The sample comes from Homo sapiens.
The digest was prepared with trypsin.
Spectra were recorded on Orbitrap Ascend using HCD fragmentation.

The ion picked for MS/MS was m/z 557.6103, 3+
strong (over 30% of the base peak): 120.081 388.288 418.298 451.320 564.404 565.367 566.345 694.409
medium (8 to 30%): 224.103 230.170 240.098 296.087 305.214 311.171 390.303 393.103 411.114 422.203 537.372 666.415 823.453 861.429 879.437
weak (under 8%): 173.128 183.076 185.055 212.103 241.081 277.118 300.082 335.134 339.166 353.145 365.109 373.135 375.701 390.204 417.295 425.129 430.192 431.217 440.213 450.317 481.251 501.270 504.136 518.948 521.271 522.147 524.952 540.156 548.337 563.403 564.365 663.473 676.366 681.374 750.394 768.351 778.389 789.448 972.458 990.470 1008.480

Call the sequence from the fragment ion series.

Precursor m/z 557.6103 at 3+ works out to 1669.809 Da neutral mass.

y ions: C-terminus first, starting mass water plus a proton (19.018):
y1 451.320: +432.302 = K(+304.21)
y2 566.345: +115.025 = D
y3 681.374: +115.029 = D
Remaining mass between the last y ion and MH+: 989.44 = a stretch of undetermined residues

In the b series, reading runs from the N-terminus and begins at a proton (1.007):
b1 418.298: +417.291 = L/I with the terminal +304.21
b2 565.367: +147.069 = F
b3 694.409: +129.042 = E
b4 823.453: +129.044 = E

Across the two ladders, b 823.453 to the complement of y 681.374: 167.00 = S(+79.97)

Sequence matched: [+304.2071]-LFEES[+79.9663]DDK[+304.2071] (theoretical mass 1669.810 Da). Note that the steps do not separate L from I.

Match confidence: 0.99
Ion assignments:
- 451.320: y1+ +K[+304.2071]
- 566.345: y2+ +D
- 681.374: y3+ +D
- 418.298: b1+ +[+304.2071]-L
- 565.367: b2+ +F
- 694.409: b3+ +E
- 823.453: b4+ +E
- 548.337: y2-H2O+
- 750.394: y4-H3PO4+
- 375.701: y4-H3PO4++
- 879.437: y5-H3PO4+
- 1008.480: y6-H3PO4+
- 390.303: a1+
- 537.372: a2+
- 666.415: a3+
- 524.952: parent-H3PO4+++
- 277.118: int(FE)
- 120.081: immonium F
- 305.214: tag ion